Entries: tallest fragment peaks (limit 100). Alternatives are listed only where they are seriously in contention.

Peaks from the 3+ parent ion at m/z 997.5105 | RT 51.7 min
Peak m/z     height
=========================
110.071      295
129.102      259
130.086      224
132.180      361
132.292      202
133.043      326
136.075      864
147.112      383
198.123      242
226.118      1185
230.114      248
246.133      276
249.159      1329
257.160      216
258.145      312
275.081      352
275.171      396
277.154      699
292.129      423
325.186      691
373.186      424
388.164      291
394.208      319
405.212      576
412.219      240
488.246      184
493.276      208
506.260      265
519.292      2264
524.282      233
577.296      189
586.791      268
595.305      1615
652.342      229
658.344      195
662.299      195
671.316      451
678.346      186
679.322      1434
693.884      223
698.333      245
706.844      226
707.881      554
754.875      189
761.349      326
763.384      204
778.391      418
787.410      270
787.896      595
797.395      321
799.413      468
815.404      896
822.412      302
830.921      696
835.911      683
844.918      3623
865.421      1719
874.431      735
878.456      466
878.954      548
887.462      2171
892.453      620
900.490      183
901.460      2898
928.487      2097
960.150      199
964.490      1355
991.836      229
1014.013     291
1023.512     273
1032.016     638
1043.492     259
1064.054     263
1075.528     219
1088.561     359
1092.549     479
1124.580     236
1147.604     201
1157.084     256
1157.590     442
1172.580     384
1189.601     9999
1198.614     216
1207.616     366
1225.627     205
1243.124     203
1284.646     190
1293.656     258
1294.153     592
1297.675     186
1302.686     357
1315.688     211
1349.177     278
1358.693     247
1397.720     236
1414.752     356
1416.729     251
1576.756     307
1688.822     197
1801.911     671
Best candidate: IYQTATHLPK[Hex]VC[Carbamidomethyl]NIPQVSVC[Carbamidomethyl]PFQK [moderate]
Measured neutral mass: 2989.510 Da
Peak assignments: 110.071 H immonium, 129.102 y1-H2O+, 130.086 y1-NH3+, 133.043 C(cam) immonium, 136.075 Y immonium, 147.112 y1+, 198.123 internal-PQ-CO, 226.118 internal-PQ, 230.114 internal-QT, 249.159 a2+, 257.160 y2-H2O+, 258.145 y2-NH3+, 275.081 internal-C[Carbamidomethyl]N, 275.171 y2+, 277.154 b2+, 292.129 internal-YQ, 325.186 internal-NIP, 373.186 internal-PFQ, 388.164 internal-C[Carbamidomethyl]NI, 405.212 b3+, 412.219 internal-PQVS, 488.246 b4-H2O+, 506.260 b4+, 519.292 y4+, 577.296 b5+, 586.791 y10-NH3++, 595.305 y10++, 658.344 b10++, 662.299 y5-NH3+, 671.316 internal-PQVSVC[Carbamidomethyl], 678.346 b6+, 679.322 y5+, 707.881 b11++, 761.349 internal-PK[Hex]VC[Carbamidomethyl]N, 778.391 y6+, 787.410 a7+, 787.896 b12++, 797.395 b7-H2O+, 815.404 b7+, 835.911 b13-H2O++, 844.918 b13++, 865.421 y7+, 874.431 internal-PK[Hex]VC[Carbamidomethyl]NI, 892.453 b14-H2O++, 900.490 a8+, 901.460 b14++, 928.487 b8+, 964.490 y8+, 991.836 precursor-NH3+++, 1014.013 b16++, 1023.512 y16-NH3++, 1032.016 y16++, 1075.528 y9-NH3+, 1088.561 y17++, 1092.549 y9+, 1147.604 b19-H2O++, 1157.084 y18++, 1157.590 y18++ isotope, 1172.580 y10-NH3+, 1189.601 y10+, 1198.614 y19-H2O++, 1207.616 y19++, 1243.124 y20++, 1284.646 y21-H2O++, 1293.656 y21++, 1294.153 y21++ isotope, 1297.675 b10-H2O+, 1302.686 y11+, 1315.688 b10+, 1349.177 y22-NH3++, 1397.720 b11-NH3+, 1414.752 b11+, 1416.729 y12+, 1576.756 y13+, 1688.822 b13+, 1801.911 b14+

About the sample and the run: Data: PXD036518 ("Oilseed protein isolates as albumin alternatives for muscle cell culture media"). Conditions of this sample: organism: Brassica napus; material: rapeseed protein isolate; extract: alkaline extraction, acid precipitation, soluble at pH 7.2, ultrafiltration 3 kDa. Enzyme used for proteolysis: trypsin. The instrument in this experiment was Orbitrap Exploris 480; ions were fragmented by HCD.